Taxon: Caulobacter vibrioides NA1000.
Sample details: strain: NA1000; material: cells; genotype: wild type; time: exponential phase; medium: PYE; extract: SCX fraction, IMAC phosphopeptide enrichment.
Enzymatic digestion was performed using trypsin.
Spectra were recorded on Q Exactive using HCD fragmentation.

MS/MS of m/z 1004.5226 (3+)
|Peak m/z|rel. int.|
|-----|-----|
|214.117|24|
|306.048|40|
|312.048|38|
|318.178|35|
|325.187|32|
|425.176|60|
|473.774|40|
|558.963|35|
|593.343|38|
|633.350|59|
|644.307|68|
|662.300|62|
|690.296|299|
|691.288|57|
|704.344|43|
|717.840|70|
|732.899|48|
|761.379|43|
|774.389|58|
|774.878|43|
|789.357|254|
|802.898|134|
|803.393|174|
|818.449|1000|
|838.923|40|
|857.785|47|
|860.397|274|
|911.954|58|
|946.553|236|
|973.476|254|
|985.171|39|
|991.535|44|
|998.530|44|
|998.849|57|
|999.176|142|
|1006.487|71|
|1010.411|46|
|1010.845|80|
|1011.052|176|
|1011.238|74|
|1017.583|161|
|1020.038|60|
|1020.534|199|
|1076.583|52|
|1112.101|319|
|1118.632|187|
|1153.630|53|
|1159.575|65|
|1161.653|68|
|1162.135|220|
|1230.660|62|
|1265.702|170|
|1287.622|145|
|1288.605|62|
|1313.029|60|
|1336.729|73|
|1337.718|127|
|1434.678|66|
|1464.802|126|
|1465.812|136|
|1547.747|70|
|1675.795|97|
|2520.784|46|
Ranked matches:
1. (pyro)-QNAQQHVALGQEFLGAAFTAKPGAVFTAR	almost certain
PTMs: cyclisation to pyroglutamate on the N-terminus
Monoisotopic mass: 3010.5413 Da
Mass error: +1.5 ppm
Bonds covered: 17 of 28
From protein: Parvulin-like PPIase (CCNA_01971, A0A0H3C975)
Residues whose order the peaks leave open: Q1-Q4, Q5-H6, Q11-E12, P22-A24, V25-R29
Fragment assignments: 318.18 [internal-FLG] | 325.19 [internal-PGAV] | 425.18 [b(4)] | 473.77 [y(9)^2] | 593.34 [y(5)] | 633.35 [y(12)^2] | 644.31 [b(12)^2] | 662.30 [a(6)] | 690.30 [b(6)] | 717.84 [b(13)^2] | 732.90 [y(15)^2] | 774.39 [b(14)^2] | 789.36 [b(7)] | 802.90 [b(15)^2] | 803.39 [b(15)^2 isotope] | 818.45 [y(8)] | 860.40 [b(8)] | 946.55 [y(9)] | 973.48 [b(9)] | 991.54 [y(19)^2] | 998.53 [prec-H2O^3] | 998.85 [prec-NH3^3] | 999.18 [prec-NH3^3 isotope] | 1011.05 [y(20)-H2O^2] | 1017.58 [y(10)] | 1020.04 [y(20)^2] | 1076.58 [y(21)^2] | 1112.10 [y(22)^2] | 1118.63 [y(11)] | 1161.65 [y(23)^2] | 1265.70 [y(12)] | 1287.62 [b(12)] | 1336.73 [y(13)] | 1434.68 [b(13)] | 1464.80 [y(15)] | 1465.81 [y(15) isotope] | 1547.75 [b(14)] | 1675.80 [b(16)]